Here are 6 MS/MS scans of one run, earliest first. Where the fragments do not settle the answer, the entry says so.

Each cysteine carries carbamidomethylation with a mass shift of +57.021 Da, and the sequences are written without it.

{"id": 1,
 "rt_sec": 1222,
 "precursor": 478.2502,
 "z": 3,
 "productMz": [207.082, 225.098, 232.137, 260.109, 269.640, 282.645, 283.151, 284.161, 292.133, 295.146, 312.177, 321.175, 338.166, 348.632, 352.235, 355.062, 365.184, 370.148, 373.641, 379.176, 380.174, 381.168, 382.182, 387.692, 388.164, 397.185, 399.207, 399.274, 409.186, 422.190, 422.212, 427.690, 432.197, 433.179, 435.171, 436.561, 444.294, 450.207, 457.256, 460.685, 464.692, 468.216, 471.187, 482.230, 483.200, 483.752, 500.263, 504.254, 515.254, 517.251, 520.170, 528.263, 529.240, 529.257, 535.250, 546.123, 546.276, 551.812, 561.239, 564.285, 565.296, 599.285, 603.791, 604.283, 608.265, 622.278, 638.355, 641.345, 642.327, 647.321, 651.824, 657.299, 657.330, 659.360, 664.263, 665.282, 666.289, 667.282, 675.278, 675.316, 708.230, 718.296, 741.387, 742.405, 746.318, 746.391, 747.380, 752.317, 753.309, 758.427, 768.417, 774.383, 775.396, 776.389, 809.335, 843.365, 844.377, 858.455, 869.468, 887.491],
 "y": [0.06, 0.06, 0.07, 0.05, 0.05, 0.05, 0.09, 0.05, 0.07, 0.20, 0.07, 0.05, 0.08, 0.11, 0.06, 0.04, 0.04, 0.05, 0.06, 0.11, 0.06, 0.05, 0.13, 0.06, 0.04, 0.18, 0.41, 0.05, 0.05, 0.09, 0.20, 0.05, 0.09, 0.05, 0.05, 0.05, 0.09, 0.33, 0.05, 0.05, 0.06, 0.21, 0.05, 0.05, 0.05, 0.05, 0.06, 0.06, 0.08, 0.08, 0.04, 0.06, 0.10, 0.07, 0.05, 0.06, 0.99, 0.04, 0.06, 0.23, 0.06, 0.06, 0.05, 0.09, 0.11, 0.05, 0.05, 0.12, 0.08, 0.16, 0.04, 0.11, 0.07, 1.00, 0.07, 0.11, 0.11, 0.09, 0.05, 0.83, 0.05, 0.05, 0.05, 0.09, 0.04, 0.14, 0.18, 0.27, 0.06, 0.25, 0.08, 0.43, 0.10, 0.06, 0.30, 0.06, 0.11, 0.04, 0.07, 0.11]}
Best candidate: no confident match

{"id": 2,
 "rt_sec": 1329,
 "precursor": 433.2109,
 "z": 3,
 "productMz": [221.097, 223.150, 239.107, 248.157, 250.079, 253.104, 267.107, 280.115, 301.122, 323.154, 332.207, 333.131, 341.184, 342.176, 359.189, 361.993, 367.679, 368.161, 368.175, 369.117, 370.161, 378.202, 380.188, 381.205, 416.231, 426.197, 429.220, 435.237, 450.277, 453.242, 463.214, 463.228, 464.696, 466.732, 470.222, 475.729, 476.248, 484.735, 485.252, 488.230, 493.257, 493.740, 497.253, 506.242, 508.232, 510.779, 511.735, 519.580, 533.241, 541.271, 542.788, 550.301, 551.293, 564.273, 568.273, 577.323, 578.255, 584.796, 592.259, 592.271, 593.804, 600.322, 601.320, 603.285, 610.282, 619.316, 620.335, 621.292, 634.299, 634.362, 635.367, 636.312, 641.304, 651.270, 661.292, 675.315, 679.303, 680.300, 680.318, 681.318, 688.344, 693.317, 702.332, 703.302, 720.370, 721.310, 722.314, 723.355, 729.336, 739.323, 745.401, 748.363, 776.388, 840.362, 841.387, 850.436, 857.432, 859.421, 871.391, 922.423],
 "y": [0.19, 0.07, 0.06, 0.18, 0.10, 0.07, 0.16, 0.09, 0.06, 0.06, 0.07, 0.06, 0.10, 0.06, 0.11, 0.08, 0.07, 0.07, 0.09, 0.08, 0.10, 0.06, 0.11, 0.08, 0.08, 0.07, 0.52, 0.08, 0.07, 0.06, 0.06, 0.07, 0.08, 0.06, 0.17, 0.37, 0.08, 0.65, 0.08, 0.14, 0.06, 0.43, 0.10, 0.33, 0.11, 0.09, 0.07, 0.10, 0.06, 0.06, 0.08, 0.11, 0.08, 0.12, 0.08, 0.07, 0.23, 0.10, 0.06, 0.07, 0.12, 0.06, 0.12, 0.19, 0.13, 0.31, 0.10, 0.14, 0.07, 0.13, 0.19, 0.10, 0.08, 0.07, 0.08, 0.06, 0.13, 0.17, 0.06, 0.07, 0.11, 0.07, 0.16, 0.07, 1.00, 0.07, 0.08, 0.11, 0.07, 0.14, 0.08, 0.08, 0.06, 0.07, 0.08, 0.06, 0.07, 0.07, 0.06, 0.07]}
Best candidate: unknown

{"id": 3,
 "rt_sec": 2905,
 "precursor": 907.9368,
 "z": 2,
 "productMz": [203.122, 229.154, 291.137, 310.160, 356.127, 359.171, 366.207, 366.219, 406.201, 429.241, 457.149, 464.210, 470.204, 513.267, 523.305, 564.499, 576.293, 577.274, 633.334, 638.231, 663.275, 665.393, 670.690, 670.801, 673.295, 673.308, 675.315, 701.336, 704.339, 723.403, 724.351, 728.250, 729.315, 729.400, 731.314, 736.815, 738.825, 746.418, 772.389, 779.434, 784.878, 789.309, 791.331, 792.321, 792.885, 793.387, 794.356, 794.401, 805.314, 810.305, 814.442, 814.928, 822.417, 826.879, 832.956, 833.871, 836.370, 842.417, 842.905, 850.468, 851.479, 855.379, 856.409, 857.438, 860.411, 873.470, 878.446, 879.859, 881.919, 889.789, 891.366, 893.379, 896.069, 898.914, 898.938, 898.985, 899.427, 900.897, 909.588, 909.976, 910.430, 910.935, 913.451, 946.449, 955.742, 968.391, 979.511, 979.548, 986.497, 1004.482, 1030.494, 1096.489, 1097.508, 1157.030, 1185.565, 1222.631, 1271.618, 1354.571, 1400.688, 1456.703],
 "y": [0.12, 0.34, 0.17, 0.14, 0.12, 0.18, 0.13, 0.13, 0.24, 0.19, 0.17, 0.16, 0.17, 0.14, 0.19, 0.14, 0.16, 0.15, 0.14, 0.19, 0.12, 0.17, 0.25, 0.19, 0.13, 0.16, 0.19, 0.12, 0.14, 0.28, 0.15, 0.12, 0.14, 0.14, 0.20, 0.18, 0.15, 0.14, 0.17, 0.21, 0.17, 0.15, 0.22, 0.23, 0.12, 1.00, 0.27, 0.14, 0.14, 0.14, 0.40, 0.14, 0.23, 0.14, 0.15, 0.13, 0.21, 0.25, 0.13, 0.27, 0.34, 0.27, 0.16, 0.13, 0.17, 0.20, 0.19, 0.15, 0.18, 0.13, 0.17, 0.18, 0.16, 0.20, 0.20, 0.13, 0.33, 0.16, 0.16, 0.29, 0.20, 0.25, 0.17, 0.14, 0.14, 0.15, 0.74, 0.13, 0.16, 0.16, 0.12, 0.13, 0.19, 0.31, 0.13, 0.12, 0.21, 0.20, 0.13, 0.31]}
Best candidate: MVQGQEYEAGGSVIHPL
Confidence: very high, 99%
Matched intensity: 21%
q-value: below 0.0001
Cleavage: one end was not made by the enzyme
Assignments: 979.511 (y10), 229.154 (y2), 899.427 (parent-NH3++), 1456.703 (y14), 850.468 (y9), 842.417 (y16++), 779.434 (y8), 1271.618 (y12), 836.370 (b7), 898.938 (parent-H2O++), 359.171 (b3), 665.393 (y6), 366.219 (y3), 673.295 (b6), 833.871 (b16-NH3++), 203.122 (a2), 792.885 (y15++)

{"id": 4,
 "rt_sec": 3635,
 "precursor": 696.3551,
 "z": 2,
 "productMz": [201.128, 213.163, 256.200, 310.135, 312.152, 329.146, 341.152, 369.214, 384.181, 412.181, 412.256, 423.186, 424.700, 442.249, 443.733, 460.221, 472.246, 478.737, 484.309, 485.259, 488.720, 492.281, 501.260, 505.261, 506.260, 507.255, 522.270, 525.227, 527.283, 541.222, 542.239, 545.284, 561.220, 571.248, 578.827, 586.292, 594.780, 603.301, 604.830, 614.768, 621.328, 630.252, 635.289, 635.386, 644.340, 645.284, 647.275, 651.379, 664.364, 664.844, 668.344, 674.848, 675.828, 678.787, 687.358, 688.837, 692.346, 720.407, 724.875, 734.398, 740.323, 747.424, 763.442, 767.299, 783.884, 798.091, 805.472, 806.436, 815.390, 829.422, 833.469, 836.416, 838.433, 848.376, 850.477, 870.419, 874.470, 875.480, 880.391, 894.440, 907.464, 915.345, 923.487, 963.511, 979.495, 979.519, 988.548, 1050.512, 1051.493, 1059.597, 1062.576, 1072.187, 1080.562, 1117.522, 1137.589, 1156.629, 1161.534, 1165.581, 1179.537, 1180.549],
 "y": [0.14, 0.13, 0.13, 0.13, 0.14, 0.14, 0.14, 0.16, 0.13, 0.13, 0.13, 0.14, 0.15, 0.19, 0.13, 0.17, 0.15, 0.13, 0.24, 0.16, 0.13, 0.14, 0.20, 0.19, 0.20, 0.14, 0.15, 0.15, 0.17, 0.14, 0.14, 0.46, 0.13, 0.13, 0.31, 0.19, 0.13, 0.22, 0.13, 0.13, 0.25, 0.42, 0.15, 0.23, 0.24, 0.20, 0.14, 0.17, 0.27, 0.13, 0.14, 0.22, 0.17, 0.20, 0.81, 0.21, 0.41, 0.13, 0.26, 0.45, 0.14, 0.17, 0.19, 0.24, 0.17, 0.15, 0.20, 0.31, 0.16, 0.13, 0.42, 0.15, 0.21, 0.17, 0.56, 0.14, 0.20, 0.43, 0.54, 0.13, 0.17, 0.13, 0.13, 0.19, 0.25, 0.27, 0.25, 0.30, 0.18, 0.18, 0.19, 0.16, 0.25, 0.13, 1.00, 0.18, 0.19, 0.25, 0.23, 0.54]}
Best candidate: [Delta:H(2)C(2)]-DLGTESQIFISR
Confidence: high, 85%
Matched intensity: 17%
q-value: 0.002
Assignments: 1137.589 (y10), 687.358 (parent-H2O++), 850.477 (y7), 979.519 (y8), 1080.562 (y9), 635.386 (y5), 763.442 (y6), 542.239 (b5), 870.419 (b8), 312.152 (b3)

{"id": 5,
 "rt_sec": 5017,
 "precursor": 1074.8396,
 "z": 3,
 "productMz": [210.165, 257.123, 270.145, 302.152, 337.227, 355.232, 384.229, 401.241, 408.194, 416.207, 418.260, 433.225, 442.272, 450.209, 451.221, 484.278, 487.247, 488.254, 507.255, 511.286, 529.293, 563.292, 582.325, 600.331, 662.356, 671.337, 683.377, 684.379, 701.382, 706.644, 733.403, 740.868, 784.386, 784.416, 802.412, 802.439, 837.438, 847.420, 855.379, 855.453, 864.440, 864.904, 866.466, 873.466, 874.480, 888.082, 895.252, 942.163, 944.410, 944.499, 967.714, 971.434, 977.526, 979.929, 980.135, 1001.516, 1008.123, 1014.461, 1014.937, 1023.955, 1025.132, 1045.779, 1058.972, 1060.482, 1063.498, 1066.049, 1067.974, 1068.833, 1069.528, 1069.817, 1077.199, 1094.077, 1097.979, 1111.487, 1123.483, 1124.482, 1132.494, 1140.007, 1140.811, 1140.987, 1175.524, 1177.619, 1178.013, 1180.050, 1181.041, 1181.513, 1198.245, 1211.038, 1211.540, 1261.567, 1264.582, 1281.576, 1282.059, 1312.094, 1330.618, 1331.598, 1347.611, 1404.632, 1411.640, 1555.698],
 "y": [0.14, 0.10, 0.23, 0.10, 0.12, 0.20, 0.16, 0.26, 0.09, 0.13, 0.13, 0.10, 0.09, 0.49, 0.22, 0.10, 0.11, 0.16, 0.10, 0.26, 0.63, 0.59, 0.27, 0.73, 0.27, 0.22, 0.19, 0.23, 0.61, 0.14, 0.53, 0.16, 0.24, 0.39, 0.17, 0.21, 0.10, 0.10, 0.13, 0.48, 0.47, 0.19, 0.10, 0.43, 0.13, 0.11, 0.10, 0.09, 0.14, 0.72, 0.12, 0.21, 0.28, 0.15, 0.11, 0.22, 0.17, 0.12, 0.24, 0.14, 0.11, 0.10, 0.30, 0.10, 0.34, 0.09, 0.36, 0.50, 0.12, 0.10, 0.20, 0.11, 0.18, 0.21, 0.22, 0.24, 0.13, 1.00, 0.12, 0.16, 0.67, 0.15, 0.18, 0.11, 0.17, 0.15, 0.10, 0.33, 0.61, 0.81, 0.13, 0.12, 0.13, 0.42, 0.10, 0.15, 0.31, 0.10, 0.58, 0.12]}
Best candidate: ISSIQATTAAGSGHPTSCCSAAEIMAVLFFH
Confidence: very high, 99%
Matched intensity: 66%
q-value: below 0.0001
Cleavage: one end was not made by the enzyme
Assignments: 1140.007 (y21++), 1261.567 (y24++), 600.331 (b6), 944.499 (b10), 1175.524 (y22++), 529.293 (b5), 701.382 (b7), 1211.540 (y23++ iso1), 563.292 (y4), 1411.640 (y27++), 733.403 (y6), 1068.833 (parent-H2O+++), 450.209 (y3), 855.453 (b9-H2O), 864.440 (y7), 873.466 (b9), 1312.094 (y25++), 784.416 (b8-H2O), 1067.974 (y19++), 1211.038 (y23++), 1347.611 (y26++), 1058.972 (b22++), 977.526 (y8), 662.356 (y5), 582.325 (b6-H2O), 511.286 (b5-H2O), 401.241 (b4), 1014.937 (b21-NH3++), 784.386 (b17++), 270.145 (b3-H2O), 1001.516 (b11), 1123.483 (b23++), 1111.487 (y20++), 802.439 (b8), 683.377 (b7-H2O), 740.868 (b16++), 1177.619 (y10), 944.410 (b19++), 1014.461 (b21-H2O++), 1180.050 (b24++), 1330.618 (b27++), 302.152 (internal MAV)

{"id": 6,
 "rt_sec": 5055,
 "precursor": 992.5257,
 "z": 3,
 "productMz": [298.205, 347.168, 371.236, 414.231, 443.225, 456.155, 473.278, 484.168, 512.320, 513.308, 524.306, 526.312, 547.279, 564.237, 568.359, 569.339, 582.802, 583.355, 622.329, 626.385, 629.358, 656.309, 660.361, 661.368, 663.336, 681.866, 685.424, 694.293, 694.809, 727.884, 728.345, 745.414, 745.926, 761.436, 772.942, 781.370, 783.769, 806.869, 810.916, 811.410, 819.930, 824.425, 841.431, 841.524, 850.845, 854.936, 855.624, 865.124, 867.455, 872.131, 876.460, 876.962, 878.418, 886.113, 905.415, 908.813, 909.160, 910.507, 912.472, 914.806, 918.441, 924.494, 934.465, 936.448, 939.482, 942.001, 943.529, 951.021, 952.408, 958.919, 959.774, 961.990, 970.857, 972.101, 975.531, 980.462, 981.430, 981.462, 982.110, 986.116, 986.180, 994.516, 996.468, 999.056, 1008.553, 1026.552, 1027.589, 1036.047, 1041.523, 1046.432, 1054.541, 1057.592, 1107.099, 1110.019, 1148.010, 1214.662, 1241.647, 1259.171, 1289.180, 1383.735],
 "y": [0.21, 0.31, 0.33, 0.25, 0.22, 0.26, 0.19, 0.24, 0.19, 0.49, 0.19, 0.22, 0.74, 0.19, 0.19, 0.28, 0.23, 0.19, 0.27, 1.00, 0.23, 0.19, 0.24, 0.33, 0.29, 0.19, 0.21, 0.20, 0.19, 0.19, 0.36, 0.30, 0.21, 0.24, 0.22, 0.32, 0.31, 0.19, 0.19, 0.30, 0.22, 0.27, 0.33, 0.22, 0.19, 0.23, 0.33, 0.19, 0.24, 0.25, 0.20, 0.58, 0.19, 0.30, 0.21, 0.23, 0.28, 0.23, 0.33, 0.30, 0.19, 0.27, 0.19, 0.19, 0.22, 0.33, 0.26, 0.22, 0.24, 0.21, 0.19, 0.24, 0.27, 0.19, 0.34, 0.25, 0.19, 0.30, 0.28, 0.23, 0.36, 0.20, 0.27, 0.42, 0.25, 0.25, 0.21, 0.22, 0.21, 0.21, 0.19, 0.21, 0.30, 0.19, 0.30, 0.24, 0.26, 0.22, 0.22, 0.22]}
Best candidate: ALTQVLSQANTGGVQSTLLLNNEGSLLAY
Confidence: low, 60%
Assignments: 626.385 (b6), 513.308 (b5), 981.462 (y9 iso1), 1241.647 (b13), 1008.553 (b10-H2O), 414.231 (b4), 980.462 (y9), 1026.552 (b10)

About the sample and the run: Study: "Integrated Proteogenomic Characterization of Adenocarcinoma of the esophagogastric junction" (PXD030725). The origin of the sample is Homo sapiens. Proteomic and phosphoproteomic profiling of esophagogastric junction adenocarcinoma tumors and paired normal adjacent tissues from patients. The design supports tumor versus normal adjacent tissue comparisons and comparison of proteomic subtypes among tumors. The sample: material: esophagogastric junction tissue. Digestion enzyme: trypsin. Spectra were acquired on autoflex.